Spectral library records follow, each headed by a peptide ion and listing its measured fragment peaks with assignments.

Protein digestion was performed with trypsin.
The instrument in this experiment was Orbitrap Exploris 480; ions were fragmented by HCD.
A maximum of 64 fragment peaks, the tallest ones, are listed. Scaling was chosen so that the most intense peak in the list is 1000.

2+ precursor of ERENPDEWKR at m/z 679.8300
1184.539 | 283 "b9"
1074.491 | 49
1073.503 | 140 "y8"
1056.451 | 81 "b8"
1055.477 | 30
1019.599 | 40
944.464 | 86 "y7"
927.452 | 34 "y7-NH3"
870.368 | 155 "b7"
853.358 | 30
830.423 | 110 "y6"
792.441 | 39
741.320 | 341 "b6"
671.805 | 224
670.824 | 1000 "precursor-H2O++"
662.805 | 103
662.313 | 135
661.826 | 34
658.812 | 43
653.798 | 49
650.305 | 50
649.814 | 36
644.307 | 26
626.296 | 30 "b5"
618.341 | 355 "y4"
616.326 | 42
615.310 | 385 "y9++"
612.290 | 38
606.795 | 35 "y9-NH3++"
529.240 | 46 "b4"
489.294 | 161 "y3"
415.197 | 42 "b3"
286.154 | 43 "b2"
269.125 | 50 "b2-NH3"
251.114 | 37
175.120 | 404 "y1"
159.093 | 26 "imm W"
145.171 | 30
129.103 | 105
127.312 | 27
125.749 | 24
Confidence in the match: 99%

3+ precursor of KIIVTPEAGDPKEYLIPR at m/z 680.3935
1487.731 | 63
1486.757 | 85
1485.784 | 129 "y13 isotope"
1484.781 | 126 "y13"
1187.652 | 73 "y10"
1024.575 | 255 "b10"
1015.601 | 367 "y8"
909.374 | 87
908.382 | 172
899.493 | 229 "y16++"
890.369 | 268
854.966 | 63
849.417 | 139
842.953 | 182 "y15++"
831.435 | 76
807.326 | 94
793.422 | 383 "y14++"
790.453 | 268 "y6"
744.369 | 279
743.880 | 415
742.895 | 588 "y13++"
709.338 | 78
694.379 | 84 "y12++"
678.294 | 78
661.411 | 147 "y5"
653.329 | 134
643.849 | 74
629.852 | 89 "y11++"
603.793 | 81
571.237 | 87
555.390 | 75 "b5"
508.303 | 547 "y8++"
498.340 | 64 "y4"
470.190 | 171 "int. PEAGD"
459.777 | 62 "y7++"
400.200 | 183
355.274 | 73 "b3"
308.174 | 66
301.131 | 169
272.174 | 133 "y2"
242.187 | 80 "b2"
227.178 | 68
226.156 | 94
219.114 | 85
213.161 | 91
212.104 | 345
201.123 | 74
199.182 | 83
199.109 | 63
197.166 | 157
195.090 | 118
191.119 | 74
187.146 | 63
184.109 | 120
182.082 | 164
175.120 | 64 "y1"
171.113 | 67
167.081 | 80
165.056 | 62
136.076 | 132 "imm Y"
129.103 | 1000
120.081 | 229
110.072 | 110
102.056 | 82 "imm E"
Confidence in the match: 99%

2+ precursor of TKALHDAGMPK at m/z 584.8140
969.575 | 208
951.540 | 44
939.480 | 205 "y9"
926.484 | 46
925.467 | 150 "b9"
898.547 | 126
880.497 | 66
868.443 | 105 "y8"
849.468 | 28
794.418 | 37 "b8"
770.626 | 40
770.445 | 1000
756.378 | 27
755.356 | 150 "y7"
752.436 | 68
697.316 | 27
696.323 | 67
681.393 | 44
673.396 | 45
666.390 | 33
625.283 | 33
624.343 | 44
618.297 | 72 "y6"
576.315 | 59
575.803 | 43 "precursor-H2O++"
574.322 | 87
567.308 | 59
557.321 | 27
556.328 | 110
553.300 | 68
552.792 | 44
551.331 | 29 "b5"
549.331 | 33
540.810 | 48
540.314 | 40
534.291 | 52 "y10++"
512.194 | 33
503.277 | 68
482.264 | 63
478.277 | 88
470.246 | 47 "y9++"
463.235 | 31 "b9++"
449.772 | 42
440.753 | 48
432.235 | 41 "y4"
414.270 | 30 "b4"
404.217 | 61
385.727 | 54
378.184 | 27 "y7++"
301.188 | 37 "b3"
289.188 | 97
271.141 | 189
244.167 | 204 "y2"
230.151 | 82 "b2"
226.157 | 42 "y2-H2O"
218.152 | 53
200.140 | 345
200.104 | 411
183.077 | 102
175.120 | 48
147.114 | 138 "y1"
130.087 | 60 "y1-NH3"
129.115 | 28
129.103 | 596 "y1-H2O"
Confidence in the match: 99%

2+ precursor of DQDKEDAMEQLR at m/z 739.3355
1394.112 | 40
1234.576 | 384 "y10"
1226.533 | 63
1120.562 | 91
1119.540 | 235 "y9"
991.456 | 1000 "y8"
974.466 | 44
973.433 | 109 "y8-H2O"
863.407 | 195
862.615 | 88
862.415 | 706 "y7"
802.312 | 66 "b7"
748.377 | 112
747.388 | 446 "y6"
733.704 | 256
733.377 | 255
733.028 | 170
731.305 | 244
730.825 | 353 "precursor-NH3++"
730.335 | 374 "precursor-H2O++"
727.702 | 72
727.365 | 62
721.813 | 117
687.312 | 60
686.814 | 54
681.823 | 242 "y11++"
676.346 | 206 "y5"
673.310 | 302 "y11-NH3++"
672.816 | 284 "y11-H2O++"
617.795 | 317 "y10++"
616.256 | 150 "b5"
613.779 | 51
599.239 | 66 "b5-NH3"
598.247 | 65 "b5-H2O"
562.255 | 37
560.278 | 437 "y9++"
551.758 | 58 "y9-NH3++"
545.303 | 134 "y4"
487.205 | 74
416.261 | 162 "y3"
359.120 | 166 "b3"
358.176 | 45
342.093 | 78 "b3-NH3"
288.204 | 61 "y2"
251.150 | 64
244.129 | 186 "int. DK"
244.093 | 255 "b2"
227.067 | 84 "b2-NH3"
226.119 | 115
209.093 | 53
175.120 | 176 "y1"
147.113 | 47
137.250 | 39
136.076 | 54
133.061 | 180
130.086 | 44
129.103 | 420
127.299 | 36
110.071 | 44
Confidence in the match: 99%

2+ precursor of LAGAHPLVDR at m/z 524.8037
952.486 | 125
935.504 | 79 "y9"
874.480 | 35 "b9"
864.474 | 200 "y8"
817.447 | 87
815.431 | 114
744.391 | 94
736.414 | 202 "y6"
693.883 | 54
689.358 | 154
688.352 | 89
643.350 | 67
642.332 | 38
637.840 | 70
637.338 | 68
606.811 | 40
601.820 | 35
599.355 | 1000 "y5"
572.308 | 171
515.791 | 39 "precursor-H2O++"
507.273 | 37
502.299 | 40 "y4"
468.259 | 279 "y9++"
450.249 | 164 "b5"
432.741 | 182 "y8++"
426.201 | 34
422.254 | 208 "a5"
409.230 | 41
379.209 | 42
368.711 | 209 "y6++"
365.213 | 40
360.224 | 71
359.706 | 39 "y6-H2O++"
355.163 | 34
337.163 | 63 "int. AGAH"
322.188 | 106
309.167 | 36
299.173 | 43
286.657 | 45
285.192 | 48
284.126 | 51
266.127 | 51 "int. GAH"
251.152 | 45
248.115 | 38
242.152 | 113 "b3"
234.147 | 42
223.156 | 33
218.151 | 68
213.089 | 45
209.104 | 95 "int. AH"
203.123 | 95
200.141 | 56
186.088 | 234
185.130 | 75 "b2"
175.120 | 194 "y1"
169.062 | 71
157.134 | 116 "a2"
147.114 | 115
143.082 | 41
141.067 | 86
130.087 | 61
129.103 | 350
115.087 | 35
110.072 | 311 "imm H"
Confidence in the match: 99%

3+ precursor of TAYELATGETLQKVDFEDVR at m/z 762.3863
1636.828 | 44 "y14"
1547.774 | 58
1535.774 | 75 "y13"
1434.685 | 82
1363.650 | 48
1349.718 | 100 "y11"
1248.666 | 110 "y10"
1135.582 | 203 "y9"
1118.555 | 46 "y9-NH3"
1058.499 | 62
1057.039 | 385 "y18++"
1048.531 | 77 "y18-H2O++ isotope"
1048.035 | 48 "y18-H2O++"
1007.521 | 253 "y8"
975.500 | 398 "y17++"
966.497 | 151 "y17-H2O++"
928.520 | 35
910.980 | 690 "y16++"
901.979 | 89 "y16-H2O++"
879.425 | 292 "y7"
854.437 | 855 "y15++"
845.433 | 86 "y15-H2O++"
820.411 | 51
818.917 | 578 "y14++"
810.413 | 59
780.356 | 294 "y6"
768.393 | 306 "y13++"
740.388 | 52 "y12++ isotope"
739.881 | 52 "y12++"
675.361 | 117 "y11++"
665.329 | 227 "y5"
624.840 | 50 "y10++"
578.286 | 58 "b5"
573.292 | 36
560.278 | 62 "b5-H2O"
555.280 | 43
550.291 | 52 "a5"
533.265 | 33
518.263 | 48 "y4"
477.237 | 59 "int. AYEL"
465.200 | 232 "b4"
447.192 | 67 "b4-H2O"
437.206 | 56 "a4"
406.200 | 136 "int. YEL"
397.213 | 55
389.223 | 49
364.152 | 51 "int. AYE"
336.157 | 238 "b3"
318.147 | 34 "b3-H2O"
293.115 | 537 "int. YE"
291.134 | 72
288.120 | 50 "int. TGE"
274.189 | 832 "y2"
265.120 | 239 "int. YE-CO"
243.136 | 34 "int. EL"
235.109 | 61 "int. AY"
215.139 | 48 "int. TL"
207.114 | 48 "int. AY-CO"
175.120 | 84 "y1"
173.093 | 482 "b2"
145.098 | 604 "a2"
136.076 | 1000 "imm Y"
129.103 | 66
101.071 | 74 "imm Q"
Confidence in the match: 99%